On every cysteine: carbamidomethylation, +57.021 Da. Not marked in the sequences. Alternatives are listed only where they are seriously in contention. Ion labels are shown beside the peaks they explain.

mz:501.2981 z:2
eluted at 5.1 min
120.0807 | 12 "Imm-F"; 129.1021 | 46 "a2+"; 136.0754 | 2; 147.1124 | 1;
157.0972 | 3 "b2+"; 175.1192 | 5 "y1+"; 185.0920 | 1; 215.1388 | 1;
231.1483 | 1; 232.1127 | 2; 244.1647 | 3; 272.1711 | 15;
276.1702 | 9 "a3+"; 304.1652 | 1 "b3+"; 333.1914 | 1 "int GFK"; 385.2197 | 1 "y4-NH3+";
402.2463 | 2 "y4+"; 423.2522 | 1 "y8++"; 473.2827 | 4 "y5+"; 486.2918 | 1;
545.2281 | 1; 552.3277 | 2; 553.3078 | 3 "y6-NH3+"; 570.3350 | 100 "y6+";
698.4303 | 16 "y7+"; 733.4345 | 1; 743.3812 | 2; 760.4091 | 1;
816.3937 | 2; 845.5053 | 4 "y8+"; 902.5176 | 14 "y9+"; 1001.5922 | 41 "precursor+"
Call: VGFKPAGGIR (high, 99%)
Modified residues: none
Formula: C46H76N14O11
Intensity explained: 88%
Bonds covered: 7 of 9
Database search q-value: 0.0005
Neutral mass: 1000.582 Da
Order not fixed by the main ion series: G7-I9

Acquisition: The sample: material: cells. Proteolytic enzyme: trypsin. Instrument for these spectra: Orbitrap Fusion Lumos.